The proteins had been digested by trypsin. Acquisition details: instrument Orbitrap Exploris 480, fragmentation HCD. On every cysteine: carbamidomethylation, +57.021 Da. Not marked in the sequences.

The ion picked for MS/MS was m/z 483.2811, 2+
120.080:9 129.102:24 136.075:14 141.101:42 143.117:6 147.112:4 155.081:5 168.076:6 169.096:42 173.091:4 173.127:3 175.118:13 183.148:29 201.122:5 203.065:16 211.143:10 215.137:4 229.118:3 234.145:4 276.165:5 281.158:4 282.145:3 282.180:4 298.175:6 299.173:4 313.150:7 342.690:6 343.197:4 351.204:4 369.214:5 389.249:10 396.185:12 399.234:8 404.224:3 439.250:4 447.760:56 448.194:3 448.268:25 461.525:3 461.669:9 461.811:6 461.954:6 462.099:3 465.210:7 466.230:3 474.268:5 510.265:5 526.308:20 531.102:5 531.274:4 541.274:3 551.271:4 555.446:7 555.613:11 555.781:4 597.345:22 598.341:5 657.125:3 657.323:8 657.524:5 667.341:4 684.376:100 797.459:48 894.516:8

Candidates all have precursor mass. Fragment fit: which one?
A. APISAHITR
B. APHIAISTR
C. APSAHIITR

A
Per candidate, the matched b and y ions number 15 for A, 7 for B and 8 for C.

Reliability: secure, 99%
Labelled peaks: 141.101: a2; 169.096: b2; 173.127: internal-IS-CO; 175.118: y1; 183.148: internal-PI-CO; 201.122: internal-IS; 211.143: internal-PI; 215.137: internal-IT; 276.165: y2; 282.180: b3; 298.175: internal-PIS; 299.173: y5^2+; 342.690: y6^2+; 351.204: b4-H2O; 369.214: b4; 389.249: y3; 399.234: y7^2+; 439.250: y8-NH3^2+; 447.760: y8^2+; 474.268: precursor-H2O^2+; 526.308: y4; 597.345: y5; 684.376: y6; 797.459: y7; 894.516: y8